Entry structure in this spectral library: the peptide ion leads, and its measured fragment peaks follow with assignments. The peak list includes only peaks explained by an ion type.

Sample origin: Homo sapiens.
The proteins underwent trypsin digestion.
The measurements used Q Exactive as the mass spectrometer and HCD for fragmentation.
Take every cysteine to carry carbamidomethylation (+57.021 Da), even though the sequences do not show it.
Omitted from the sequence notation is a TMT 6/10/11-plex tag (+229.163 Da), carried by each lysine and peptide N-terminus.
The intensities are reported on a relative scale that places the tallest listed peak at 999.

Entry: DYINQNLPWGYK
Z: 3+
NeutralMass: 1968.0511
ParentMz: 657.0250
mzs: [136.076, 159.092, 230.170, 345.197, 376.276, 480.265, 508.261, 539.340, 593.354, 596.361, 621.345, 735.388, 782.440, 835.452, 863.447, 879.494, 949.499, 977.489]
intensities: [155, 108, 999, 177, 536, 124, 575, 166, 130, 579, 424, 299, 258, 72, 183, 398, 64, 256]
ann: ["immonium Y", "immonium W", "cleaved tag", "b1", "y1", "a2", "b2", "y2", "a3", "y3", "b3", "b4", "y4", "a5", "b5", "y5", "a6", "b6"]
Est. probability: 0.99

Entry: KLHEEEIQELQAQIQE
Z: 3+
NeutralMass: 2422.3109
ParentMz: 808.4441
mzs: [148.060, 200.103, 214.155, 230.170, 242.150, 258.108, 259.092, 276.119, 313.186, 371.193, 389.203, 419.289, 483.810, 548.332, 587.427, 612.852, 669.395, 700.510, 724.418, 733.424, 788.941, 789.436, 797.945, 837.570, 854.486, 918.516, 954.034, 954.534, 966.613, 1095.659, 1224.696, 1337.790]
intensities: [31, 130, 37, 106, 207, 476, 275, 109, 35, 71, 38, 110, 130, 223, 77, 865, 576, 55, 35, 740, 57, 73, 999, 50, 254, 118, 36, 46, 35, 34, 117, 55]
ann: ["y1", "internal-QA", "internal-IQ-28", "cleaved tag", "internal-IQ", "y2-18", "y2-17", "y2", "internal-LQA", "y3-18", "y3", "b3(2+)", "b4(2+)", "b5(2+)", "b1", "b6(2+)", "b7(2+)", "b2", "b8-18(2+)", "b8(2+)", "b9-18(2+)", "b9-17(2+)", "b9(2+)", "b3", "b10(2+)", "b11(2+)", "b12(2+)", "b12(2+) isotope", "b4", "b5", "b6", "b7"]
Est. probability: 0.99

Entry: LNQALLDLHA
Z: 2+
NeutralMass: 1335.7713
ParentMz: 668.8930
mzs: [201.124, 209.104, 223.156, 227.114, 229.118, 230.170, 243.109, 251.150, 314.147, 315.260, 322.186, 340.198, 342.202, 343.255, 366.178, 427.230, 429.302, 457.298, 557.361, 585.356, 628.398, 639.366, 656.393, 741.483, 752.450, 769.478, 854.565, 882.563, 980.566, 997.589, 1082.678, 1110.677]
intensities: [40, 194, 55, 600, 27, 426, 35, 205, 44, 100, 13, 86, 34, 193, 43, 14, 22, 192, 101, 447, 135, 38, 648, 74, 28, 457, 29, 135, 93, 999, 41, 89]
ann: ["internal-LD-28", "y2-18", "internal-LH-28", "y2", "internal-LD", "cleaved tag", "internal-NQ", "internal-LH", "internal-NQA", "a1", "y3-18", "y3", "internal-LLD", "b1", "internal-DLH", "internal-NQAL", "a2", "b2", "a3", "b3", "a4", "b4-17", "b4", "a5", "b5-17", "b5", "a6", "b6", "b7-17", "b7", "a8", "b8"]
Est. probability: 0.99

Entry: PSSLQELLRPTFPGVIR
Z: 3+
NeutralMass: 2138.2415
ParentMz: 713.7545
mzs: [120.081, 155.082, 158.093, 175.119, 230.171, 254.149, 271.177, 288.204, 367.234, 414.255, 501.288, 524.318, 541.347, 614.368, 627.375, 634.894, 688.416, 699.418, 742.430, 789.465, 799.959, 863.502, 871.473, 876.999, 886.517, 907.028, 926.534, 984.560, 1025.595, 1097.635, 1138.684, 1380.799]
intensities: [368, 62, 115, 584, 999, 90, 88, 63, 52, 70, 163, 91, 143, 149, 69, 123, 67, 85, 198, 59, 176, 91, 330, 310, 536, 58, 108, 204, 112, 53, 76, 70]
ann: ["immonium F", "internal-PG", "y1-17", "y1", "cleaved tag", "internal-PGV", "y5(2+)", "y2", "internal-PGVI", "b2", "b3", "y5-17", "y5", "b4", "b9(2+)", "y11(2+)", "y6", "y12(2+)", "b5", "y7", "b12(2+)", "y15(2+)", "b6", "b14(2+)", "y8", "y16(2+)", "b15(2+)", "b7", "y9-17", "b8", "y10-17", "y12-17"]
Est. probability: 0.99

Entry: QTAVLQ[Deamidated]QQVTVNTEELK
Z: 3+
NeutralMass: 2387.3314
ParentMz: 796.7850
mzs: [173.128, 183.113, 201.123, 216.098, 230.170, 243.134, 257.124, 258.108, 358.228, 371.193, 376.276, 459.277, 489.360, 530.314, 600.392, 601.390, 618.402, 629.383, 742.467, 747.447, 848.495, 871.510, 944.526, 945.508, 962.536, 971.574, 999.567, 1061.604, 1127.630, 1162.657, 1226.691]
intensities: [95, 70, 42, 89, 570, 80, 129, 33, 112, 41, 626, 126, 379, 468, 35, 83, 290, 999, 746, 192, 160, 581, 30, 144, 274, 32, 233, 104, 126, 97, 29]
ann: ["internal-VT-28", "internal-VT-18", "internal-VT", "internal-NT", "cleaved tag", "internal-LQ[Deamidated]", "internal-QQ", "internal-Q[Deamidated]Q", "b1", "internal-LQ[Deamidated]Q", "y1", "b2", "y2", "b3", "y3-18", "a4", "y3", "b4", "b5", "y4", "y5", "b6", "y6-18", "y6-17", "y6", "a7", "b7", "y7", "b8", "y8", "b9"]
Est. probability: 0.99

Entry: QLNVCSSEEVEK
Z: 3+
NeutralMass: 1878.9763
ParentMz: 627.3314
mzs: [133.043, 199.071, 217.082, 230.170, 241.082, 259.092, 330.234, 346.125, 358.229, 376.276, 471.313, 487.309, 505.319, 557.361, 585.355, 604.387, 656.430, 684.424, 715.418, 733.432, 816.459, 844.455, 862.472, 913.473, 931.489, 1000.510, 1018.518, 1147.565]
intensities: [153, 58, 83, 664, 73, 53, 50, 49, 325, 669, 240, 150, 731, 58, 999, 403, 168, 522, 82, 166, 78, 210, 56, 25, 105, 57, 64, 52]
ann: ["immonium C(cam)", "internal-SE-18", "internal-SE", "cleaved tag", "internal-EE-18", "internal-EE", "a1", "internal-SEE", "b1", "y1", "b2", "y2-18", "y2", "a3", "b3", "y3", "a4", "b4", "y4-18", "y4", "a5", "b5", "y5", "b6-18", "b6", "b7-18", "b7", "b8"]
Est. probability: 0.99